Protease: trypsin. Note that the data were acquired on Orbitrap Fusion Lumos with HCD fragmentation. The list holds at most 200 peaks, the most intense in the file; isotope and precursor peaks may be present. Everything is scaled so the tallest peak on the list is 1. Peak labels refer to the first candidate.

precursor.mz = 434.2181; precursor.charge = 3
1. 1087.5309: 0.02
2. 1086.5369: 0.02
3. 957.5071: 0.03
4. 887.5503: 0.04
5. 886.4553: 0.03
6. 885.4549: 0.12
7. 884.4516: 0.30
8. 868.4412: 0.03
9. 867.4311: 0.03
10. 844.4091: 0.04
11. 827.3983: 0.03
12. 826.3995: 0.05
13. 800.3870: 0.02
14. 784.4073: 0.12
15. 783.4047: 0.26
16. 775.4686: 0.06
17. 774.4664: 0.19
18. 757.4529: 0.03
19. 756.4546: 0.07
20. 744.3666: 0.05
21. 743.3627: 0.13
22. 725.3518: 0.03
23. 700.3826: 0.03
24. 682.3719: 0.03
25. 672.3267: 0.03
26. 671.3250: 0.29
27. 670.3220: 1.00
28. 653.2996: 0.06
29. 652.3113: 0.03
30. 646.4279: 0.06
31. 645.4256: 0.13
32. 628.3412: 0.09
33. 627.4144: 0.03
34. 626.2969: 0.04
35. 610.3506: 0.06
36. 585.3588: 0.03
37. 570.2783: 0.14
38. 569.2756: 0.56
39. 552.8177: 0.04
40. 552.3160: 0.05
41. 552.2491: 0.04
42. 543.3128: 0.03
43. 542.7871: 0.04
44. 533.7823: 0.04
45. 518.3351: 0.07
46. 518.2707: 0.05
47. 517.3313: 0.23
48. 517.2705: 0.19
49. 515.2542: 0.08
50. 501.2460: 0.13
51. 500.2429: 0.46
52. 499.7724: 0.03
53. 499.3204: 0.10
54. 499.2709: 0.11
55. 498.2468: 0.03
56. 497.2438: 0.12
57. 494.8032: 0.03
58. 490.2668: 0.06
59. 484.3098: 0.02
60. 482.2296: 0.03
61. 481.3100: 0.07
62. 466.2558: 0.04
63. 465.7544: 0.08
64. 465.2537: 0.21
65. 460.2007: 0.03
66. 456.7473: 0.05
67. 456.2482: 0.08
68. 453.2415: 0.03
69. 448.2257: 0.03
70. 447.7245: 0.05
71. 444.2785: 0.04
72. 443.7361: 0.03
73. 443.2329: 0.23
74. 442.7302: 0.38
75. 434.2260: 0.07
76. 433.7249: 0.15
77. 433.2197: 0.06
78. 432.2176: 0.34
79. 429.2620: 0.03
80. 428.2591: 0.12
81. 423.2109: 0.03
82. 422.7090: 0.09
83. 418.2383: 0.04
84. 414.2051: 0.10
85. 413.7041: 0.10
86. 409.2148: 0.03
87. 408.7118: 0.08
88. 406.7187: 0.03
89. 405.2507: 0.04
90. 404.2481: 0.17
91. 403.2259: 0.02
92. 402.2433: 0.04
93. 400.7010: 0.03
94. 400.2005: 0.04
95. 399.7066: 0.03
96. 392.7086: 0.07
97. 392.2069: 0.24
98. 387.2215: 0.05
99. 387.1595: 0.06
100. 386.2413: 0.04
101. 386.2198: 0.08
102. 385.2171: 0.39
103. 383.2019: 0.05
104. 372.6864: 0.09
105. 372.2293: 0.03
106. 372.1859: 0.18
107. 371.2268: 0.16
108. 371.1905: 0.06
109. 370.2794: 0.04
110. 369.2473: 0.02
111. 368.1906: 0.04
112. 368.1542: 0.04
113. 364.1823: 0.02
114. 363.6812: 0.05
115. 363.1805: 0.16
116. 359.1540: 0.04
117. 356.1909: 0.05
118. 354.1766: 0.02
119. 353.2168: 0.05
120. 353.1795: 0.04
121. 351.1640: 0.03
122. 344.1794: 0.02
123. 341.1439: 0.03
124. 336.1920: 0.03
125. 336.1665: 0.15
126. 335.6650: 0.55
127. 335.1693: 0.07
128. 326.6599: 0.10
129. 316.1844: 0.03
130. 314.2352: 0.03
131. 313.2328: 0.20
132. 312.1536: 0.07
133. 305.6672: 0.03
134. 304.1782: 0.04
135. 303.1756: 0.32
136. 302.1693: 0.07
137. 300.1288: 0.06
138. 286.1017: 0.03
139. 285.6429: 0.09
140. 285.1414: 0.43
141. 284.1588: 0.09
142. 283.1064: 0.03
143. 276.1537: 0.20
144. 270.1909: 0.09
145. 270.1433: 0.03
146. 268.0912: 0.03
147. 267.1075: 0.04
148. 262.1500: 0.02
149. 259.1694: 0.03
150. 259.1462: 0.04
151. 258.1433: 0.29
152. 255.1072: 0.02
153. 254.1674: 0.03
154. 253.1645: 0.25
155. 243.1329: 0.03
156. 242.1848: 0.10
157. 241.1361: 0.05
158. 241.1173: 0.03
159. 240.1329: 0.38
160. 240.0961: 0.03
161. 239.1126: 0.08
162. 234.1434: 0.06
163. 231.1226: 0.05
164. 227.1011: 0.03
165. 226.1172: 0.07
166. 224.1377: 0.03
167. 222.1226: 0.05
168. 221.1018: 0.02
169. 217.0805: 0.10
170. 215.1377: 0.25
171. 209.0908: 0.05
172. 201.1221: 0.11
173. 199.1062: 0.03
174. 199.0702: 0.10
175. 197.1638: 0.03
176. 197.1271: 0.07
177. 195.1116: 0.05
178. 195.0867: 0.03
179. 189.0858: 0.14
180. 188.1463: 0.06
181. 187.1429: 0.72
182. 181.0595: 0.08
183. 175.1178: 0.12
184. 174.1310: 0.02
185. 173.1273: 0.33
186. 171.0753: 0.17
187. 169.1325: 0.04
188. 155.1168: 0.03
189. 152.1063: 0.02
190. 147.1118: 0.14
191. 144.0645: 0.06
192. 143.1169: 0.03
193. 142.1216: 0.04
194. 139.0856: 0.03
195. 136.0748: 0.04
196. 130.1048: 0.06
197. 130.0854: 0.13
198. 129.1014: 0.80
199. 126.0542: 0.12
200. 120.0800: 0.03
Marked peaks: [(670.3220, "y5"), (569.2756, "y4"), (335.6650, "y5++"), (285.1414, "y4++"), (442.7302, "y7++"), (432.2176, "y3"), (303.1756, "y2"), (884.4516, "y7"), (671.3250, "y5 iso1"), (783.4047, "y6"), (392.2069, "y6++"), (443.2329, "y7++ iso1"), (336.1665, "y5++ iso1"), (189.0858, "a2"), (570.2783, "y4 iso1"), (885.4549, "y7 iso1"), (784.4073, "y6 iso1"), (175.1178, "y1"), (499.2709, "y8++"), (326.6599, "y5-H2O++"), (199.0702, "b2-H2O"), (217.0805, "b2"), (414.2051, "y3-H2O"), (284.1588, "SLT-H2O internal"), (285.6429, "y4++ iso1"), (392.7086, "y6++ iso1"), (302.1693, "SLT internal"), (653.2996, "y5-NH3"), (490.2668, "y8-H2O++"), (433.2197, "y3 iso1"), (383.2019, "y6-H2O++"), (552.2491, "y4-NH3"), (368.1542, "THE internal"), (542.7871, "y9++"), (533.7823, "y9-H2O++"), (304.1782, "y2 iso1"), (286.1017, "b3-H2O"), (316.1844, "TLT internal"), (652.3113, "y5-H2O"), (886.4553, "y7 iso2"), (499.7724, "y8++ iso1"), (443.7361, "y7++ iso2"), (672.3267, "y5 iso2"), (453.2415, "TLTH internal"), (867.4311, "y7-NH3"), (868.4412, "y7-NH3 iso1")]
Sequence: ESSLTLTHEQR, probability 99%
Molecular formula: C53H89N17O21; Monoisotopic mass: 1299.6419 Da; Error: -7.2 ppm; Explained intensity: 36%; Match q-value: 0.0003; Measured neutral mass: 1299.632 Da; Order not shown by the fragments: E1-S2